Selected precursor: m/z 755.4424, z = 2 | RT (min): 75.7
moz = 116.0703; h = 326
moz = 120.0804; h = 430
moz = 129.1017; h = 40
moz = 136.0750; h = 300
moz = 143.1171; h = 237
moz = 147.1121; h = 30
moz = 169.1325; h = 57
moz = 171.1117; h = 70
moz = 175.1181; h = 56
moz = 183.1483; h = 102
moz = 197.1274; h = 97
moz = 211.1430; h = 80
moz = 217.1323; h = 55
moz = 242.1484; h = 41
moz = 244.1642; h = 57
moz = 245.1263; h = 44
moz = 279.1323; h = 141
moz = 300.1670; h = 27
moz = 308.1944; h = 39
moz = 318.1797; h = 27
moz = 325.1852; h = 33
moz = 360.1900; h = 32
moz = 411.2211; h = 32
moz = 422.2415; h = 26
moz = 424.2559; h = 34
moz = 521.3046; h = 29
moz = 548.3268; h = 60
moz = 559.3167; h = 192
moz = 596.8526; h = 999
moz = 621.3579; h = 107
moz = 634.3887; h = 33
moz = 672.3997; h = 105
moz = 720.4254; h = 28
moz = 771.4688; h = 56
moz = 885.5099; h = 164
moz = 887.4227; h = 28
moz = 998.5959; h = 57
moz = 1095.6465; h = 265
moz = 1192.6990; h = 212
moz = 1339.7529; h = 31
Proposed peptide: GIFPPINVLPSLSR (0.99)
Molecular formula: C71H116N18O18
Theoretical neutral mass: 1508.8715 Da
Share of listed intensity explained: 70%
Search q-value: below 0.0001
Species: Phaeodactylum tricornutum
Fragment annotation: y1 = 175.1181, y5 = 559.3167, y6 = 672.3997, y7 = 771.4688, y8 = 885.5099, y9 = 998.5959, y10 = 1095.6465, y10(2+) = 548.3268, y11 = 1192.6990, y11(2+) = 596.8526, b2 = 171.1117, b3 = 318.1797, y2-NH3 = 245.1263, b3-H2O = 300.1670, a2 = 143.1171, internal PI-CO = 183.1483, internal PI = 211.1430, internal PPI = 308.1944, internal PIN = 325.1852, internal PINV = 424.2559, internal PPINV = 521.3046, internal PPINVL = 634.3887, imm F = 120.0804

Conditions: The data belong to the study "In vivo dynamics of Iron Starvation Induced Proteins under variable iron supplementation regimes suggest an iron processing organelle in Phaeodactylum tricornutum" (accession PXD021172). Taxonomy: Phaeodactylum tricornutum. Conditions of this sample: material: cells. enzyme=trypsin. Acquired on Q Exactive Plus.